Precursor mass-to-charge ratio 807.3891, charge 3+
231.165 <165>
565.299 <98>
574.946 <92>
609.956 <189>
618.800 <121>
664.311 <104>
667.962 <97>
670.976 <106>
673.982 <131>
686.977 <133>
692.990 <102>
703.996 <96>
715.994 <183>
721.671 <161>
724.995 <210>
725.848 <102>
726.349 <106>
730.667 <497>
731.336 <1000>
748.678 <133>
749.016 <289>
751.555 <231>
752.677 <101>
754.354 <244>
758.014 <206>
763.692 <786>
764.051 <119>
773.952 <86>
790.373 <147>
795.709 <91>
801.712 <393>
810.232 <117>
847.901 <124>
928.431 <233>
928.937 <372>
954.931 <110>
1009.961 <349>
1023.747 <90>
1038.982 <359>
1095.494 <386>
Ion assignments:
y5: 565.299
b11^2+: 618.800
b13^2+ +DV: 725.848
b16^2+ +QNY: 928.431
b17^2+ +Y: 1009.961
b19^2+ +GN: 1095.494
precursor-NH3^3+: 801.712
b13^2+ M+1: 726.349
b16^2+ M+1: 928.937
Rank 1: (ac)-AASRDADEIHKDVQNYYGNVL - high
Elemental formula: C104H158N30O37
Precursor mass error: +2.1 ppm
Cleavages seen: 5 of 20
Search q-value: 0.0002
Protein: Arsenite methyltransferase (As3mt, Q91WU5)
Measured neutral mass: 2419.145 Da
Order not fixed by the main ion series: A1-K11, D12-V13, Q14-Y16, G18-N19, V20-L21

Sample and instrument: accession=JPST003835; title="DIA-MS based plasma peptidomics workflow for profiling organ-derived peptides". In terms of species, the sample is from Mus musculus. Sample conditions: material: kidney; extract: endogenous peptide extract. Sample preparation did not include digestion with a protease. The peptides were measured on timsTOF HT.